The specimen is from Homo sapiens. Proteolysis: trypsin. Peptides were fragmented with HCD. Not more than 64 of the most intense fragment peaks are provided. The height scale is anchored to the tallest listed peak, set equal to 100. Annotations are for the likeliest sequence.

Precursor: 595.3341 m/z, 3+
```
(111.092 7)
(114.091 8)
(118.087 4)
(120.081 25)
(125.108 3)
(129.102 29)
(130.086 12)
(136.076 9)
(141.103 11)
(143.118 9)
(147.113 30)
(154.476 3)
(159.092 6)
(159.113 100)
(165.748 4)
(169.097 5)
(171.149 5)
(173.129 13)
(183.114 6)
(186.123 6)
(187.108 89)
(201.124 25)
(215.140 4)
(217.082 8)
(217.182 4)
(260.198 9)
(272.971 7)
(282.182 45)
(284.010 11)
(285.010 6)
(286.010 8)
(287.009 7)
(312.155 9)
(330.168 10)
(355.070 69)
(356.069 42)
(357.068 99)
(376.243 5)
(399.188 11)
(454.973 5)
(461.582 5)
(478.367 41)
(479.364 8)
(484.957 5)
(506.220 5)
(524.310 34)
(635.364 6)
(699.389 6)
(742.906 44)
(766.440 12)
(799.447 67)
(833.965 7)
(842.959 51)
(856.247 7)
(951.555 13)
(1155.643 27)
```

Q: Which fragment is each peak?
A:
- y_1 +K, 147.113
- y_2 +I, 260.198
- y_4 +TY, 524.310
- y_6 +LE, 766.440
- y_8 +GK, 951.555
- y_10 +GF, 1155.643
- y_12^2 +EI, 699.389
- y_13^2 +S, 742.906
- y_14^2 +L, 799.447
- y_15^2 +S, 842.959
- b_2 +VS, 187.108
- y_1-H2O, 129.102
- y_1-NH3, 130.086
- y_15-H2O^2, 833.965
- b_2-H2O, 169.097
- b_3-H2O, 282.182
- a_2, 159.113
- int(SL-CO), 173.129
- int(SL-H2O), 183.114
- int(GK), 186.123
- int(SL), 201.124
- int(SE), 217.082
- int(LSE-H2O), 312.155
- int(LSE), 330.168
- imm F, 120.081
- imm Y, 136.076

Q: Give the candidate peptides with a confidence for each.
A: VSLSEIGFGKLETYIK
Certainty: high

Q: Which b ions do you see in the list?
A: b2.

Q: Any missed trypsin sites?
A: Missed sites: 1, after K10.